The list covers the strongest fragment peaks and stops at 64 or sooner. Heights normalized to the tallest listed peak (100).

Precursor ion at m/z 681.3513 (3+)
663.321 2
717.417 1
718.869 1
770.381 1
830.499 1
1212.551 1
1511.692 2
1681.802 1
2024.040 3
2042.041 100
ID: HLNLEYHSSMIADAVK[+86.0368]K
Confidence: about even
Marked peaks:
b11²⁺	663.321
y6	717.417
b6	770.381
y7	830.499
b10	1212.551
b13	1511.692
b15	1681.802
p	2042.041

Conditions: Origin (species): Mus musculus. Digested with trypsin. Instrument for these spectra: timsTOF Pro. Multiply charged fragments may be listed at their singly charged m/z, since the data were charge-deconvoluted.